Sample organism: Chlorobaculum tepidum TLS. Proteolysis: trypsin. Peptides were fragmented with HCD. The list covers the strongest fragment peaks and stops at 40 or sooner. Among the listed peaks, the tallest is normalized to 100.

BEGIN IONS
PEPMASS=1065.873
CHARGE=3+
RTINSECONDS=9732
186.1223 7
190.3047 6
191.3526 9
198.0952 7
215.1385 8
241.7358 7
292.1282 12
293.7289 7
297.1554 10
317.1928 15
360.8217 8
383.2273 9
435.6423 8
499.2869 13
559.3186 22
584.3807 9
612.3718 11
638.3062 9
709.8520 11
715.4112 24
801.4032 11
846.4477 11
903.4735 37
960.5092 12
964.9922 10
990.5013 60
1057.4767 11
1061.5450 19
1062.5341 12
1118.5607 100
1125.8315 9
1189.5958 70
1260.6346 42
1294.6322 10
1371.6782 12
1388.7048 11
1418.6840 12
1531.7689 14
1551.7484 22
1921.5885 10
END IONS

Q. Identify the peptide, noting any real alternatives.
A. GKEIALGQYSQGADIIYQAAGASGMGVIEAAR
Reliability: very strong

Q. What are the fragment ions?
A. b2+ = 186.1223 | internal-QY = 292.1282 | b3-H2O+ = 297.1554 | y3+ = 317.1928 | b5+ = 499.2869 | y5+ = 559.3186 | b6+ = 612.3718 | b14++ = 709.8520 | y7+ = 715.4112 | y8+ = 846.4477 | y9+ = 903.4735 | b9+ = 960.5092 | y10+ = 990.5013 | y11+ = 1061.5450 | y12+ = 1118.5607 | y13+ = 1189.5958 | y14+ = 1260.6346 | y15-NH3+ = 1371.6782 | y15+ = 1388.7048 | b14+ = 1418.6840 | b15+ = 1531.7689 | y16+ = 1551.7484

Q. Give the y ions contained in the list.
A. y3, y5, y7, y8, y9, y10, y11, y12, y13, y14, y15 and y16.

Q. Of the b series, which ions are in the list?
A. b2, b5, b6, b9, b14 and b15.

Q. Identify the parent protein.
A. Basic membrane protein A (bmpA, Q8KDL1), residues 220 to 251.